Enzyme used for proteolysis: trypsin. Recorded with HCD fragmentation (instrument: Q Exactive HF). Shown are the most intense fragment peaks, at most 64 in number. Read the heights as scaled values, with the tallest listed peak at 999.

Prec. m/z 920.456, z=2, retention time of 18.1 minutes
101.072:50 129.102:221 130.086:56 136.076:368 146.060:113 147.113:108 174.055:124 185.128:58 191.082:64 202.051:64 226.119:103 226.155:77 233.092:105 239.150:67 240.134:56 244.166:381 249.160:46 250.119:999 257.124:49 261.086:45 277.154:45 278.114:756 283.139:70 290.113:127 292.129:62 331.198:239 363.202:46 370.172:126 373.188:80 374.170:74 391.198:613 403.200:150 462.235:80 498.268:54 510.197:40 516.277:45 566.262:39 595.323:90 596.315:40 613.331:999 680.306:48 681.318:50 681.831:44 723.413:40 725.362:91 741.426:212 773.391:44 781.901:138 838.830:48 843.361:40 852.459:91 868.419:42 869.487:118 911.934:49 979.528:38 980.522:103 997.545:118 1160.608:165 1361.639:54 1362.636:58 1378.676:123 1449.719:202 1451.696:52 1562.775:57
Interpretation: NYLAW[Dioxidation]YQQKPGQSPK
How sure: good
Other contenders: none
Calculated monoisotopic mass: 1838.8951 Da
Explained intensity: 89%
Cleavages seen: 12 of 14
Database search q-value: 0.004
Precursor neutral mass: 1838.897 Da
Order not shown by the fragments: N1-Y2, G11-Q12
Ion assignments:
101.072: Q immonium
129.102: y1-18
130.086: y1-17
136.076: Y immonium
147.113: y1
185.128: internal LA
226.155: y2-18
244.166: y2
249.160: internal YL-28
250.119: a2
257.124: internal QQ
261.086: b2-17
277.154: internal YL
278.114: b2
283.139: internal PGQ
290.113: internal AW[Dioxidation]
292.129: internal YQ
331.198: y3
363.202: a3
370.172: internal PGQS
373.188: b3-18
374.170: b3-17
391.198: b3
403.200: internal LAW[Dioxidation]
462.235: b4
498.268: y5-18
510.197: internal W[Dioxidation]YQ
516.277: y5
566.262: internal YLAW[Dioxidation]
595.323: y6-18
613.331: y6
680.306: b5
723.413: y7-18
725.362: y12^2
741.426: y7
773.391: y13-17^2
781.901: y13^2
843.361: b6
852.459: y8-17
869.487: y8
911.934: p-17^2
979.528: y9-18
980.522: y9-17
997.545: y9
1160.608: y10
1361.639: y11-17
1362.636: y11-17 M+1
1378.676: y11
1449.719: y12